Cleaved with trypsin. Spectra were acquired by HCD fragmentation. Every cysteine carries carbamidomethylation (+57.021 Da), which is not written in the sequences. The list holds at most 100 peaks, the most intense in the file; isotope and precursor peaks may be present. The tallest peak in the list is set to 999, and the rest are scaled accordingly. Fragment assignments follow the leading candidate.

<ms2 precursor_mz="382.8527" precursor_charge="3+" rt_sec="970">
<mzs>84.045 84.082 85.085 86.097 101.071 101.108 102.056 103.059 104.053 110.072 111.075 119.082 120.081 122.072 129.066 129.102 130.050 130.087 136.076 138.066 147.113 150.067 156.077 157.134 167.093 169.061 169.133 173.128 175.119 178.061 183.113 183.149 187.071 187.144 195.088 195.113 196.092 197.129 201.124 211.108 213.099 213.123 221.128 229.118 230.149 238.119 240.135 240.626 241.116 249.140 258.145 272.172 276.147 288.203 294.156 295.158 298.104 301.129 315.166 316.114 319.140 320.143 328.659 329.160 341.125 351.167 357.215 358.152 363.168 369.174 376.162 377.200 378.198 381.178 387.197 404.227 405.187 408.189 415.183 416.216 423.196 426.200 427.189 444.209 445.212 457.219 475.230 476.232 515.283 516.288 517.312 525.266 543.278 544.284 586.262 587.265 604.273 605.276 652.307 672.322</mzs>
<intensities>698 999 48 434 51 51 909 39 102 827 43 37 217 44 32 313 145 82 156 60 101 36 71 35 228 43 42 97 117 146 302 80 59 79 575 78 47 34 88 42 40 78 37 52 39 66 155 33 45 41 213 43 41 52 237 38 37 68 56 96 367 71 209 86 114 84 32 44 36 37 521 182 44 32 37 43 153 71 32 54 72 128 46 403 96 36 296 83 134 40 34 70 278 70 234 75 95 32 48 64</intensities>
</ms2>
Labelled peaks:
- imm(E-H2O), 84.045
- imm(K-NH3), 84.082
- imm(K-NH3) M+1, 85.085
- a1, 101.108
- imm(E), 102.056
- imm(E) M+1, 103.059
- imm(H), 110.072
- imm(H) M+1, 111.075
- imm(Y), 136.076
- a2, 230.149
- y4++, 238.119
- b2-H2O, 240.135
- b2-NH3, 241.116
- b2, 258.145
- int(VGH), 294.156
- int(VGH) M+1, 295.158
- int(EGE-H2O), 298.104
- y2-H2O, 301.129
- b3, 315.166
- int(EGE), 316.114
- y2, 319.140
- y2 M+1, 320.143
- y3-H2O, 358.152
- y3, 376.162
- int(EGEV), 415.183
- a4, 416.216
- int(EVGH), 423.196
- b4-H2O, 426.200
- b4, 444.209
- b4 M+1, 445.212
- y4-H2O, 457.219
- y4, 475.230
- y4 M+1, 476.232
- a5, 515.283
- a5 M+1, 516.288
- b5-H2O, 525.266
- b5, 543.278
- b5 M+1, 544.284
- y5-H2O, 586.262
- y5-H2O M+1, 587.265
- y5, 604.273
- y5 M+1, 605.276
- b6, 672.322
Best candidate: KEGEVEVGHY [0.99]
Formula: C50H75N13O18 | Mass error: +0.8 ppm | Bond coverage: 7 of 9 | Observed mass: 1145.536 Da | Order not shown by the fragments: K1-E2, H9-Y10